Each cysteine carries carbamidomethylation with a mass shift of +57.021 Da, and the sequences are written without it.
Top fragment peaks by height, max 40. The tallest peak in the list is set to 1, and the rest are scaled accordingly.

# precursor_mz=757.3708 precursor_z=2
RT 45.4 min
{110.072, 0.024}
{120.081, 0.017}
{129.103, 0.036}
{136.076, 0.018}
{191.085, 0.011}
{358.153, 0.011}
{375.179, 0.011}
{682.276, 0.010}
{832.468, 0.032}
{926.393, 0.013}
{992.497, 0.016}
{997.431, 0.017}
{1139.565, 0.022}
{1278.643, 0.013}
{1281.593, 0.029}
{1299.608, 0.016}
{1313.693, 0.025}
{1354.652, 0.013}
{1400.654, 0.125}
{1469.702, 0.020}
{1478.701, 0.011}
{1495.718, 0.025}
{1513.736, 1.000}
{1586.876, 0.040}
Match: SMRFCPFAQRTL
Estimated confidence: 90%
Other contenders: none close
Chemical formula: C66H104N20O17S2; Error: -3.9 ppm; Backbone bonds with an ion: 6 of 11; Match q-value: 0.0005; Protein's organism: Mus musculus; Precursor neutral mass: 1512.727 Da
Matched peaks: {"y7": 832.468, "y8": 992.497, "y9": 1139.565, "b3": 375.179, "b5": 682.276, "b7": 926.393, "b8": 997.431, "b10": 1281.593, "y10-NH3": 1278.643, "b3-NH3": 358.153, "a2": 191.085, "precursor": 1513.736, "imm F": 120.081}

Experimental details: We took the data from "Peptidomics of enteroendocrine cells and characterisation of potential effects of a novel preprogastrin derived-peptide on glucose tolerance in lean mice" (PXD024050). In terms of species, the sample is from Mus musculus. Protease: none. Recorded on Q Exactive.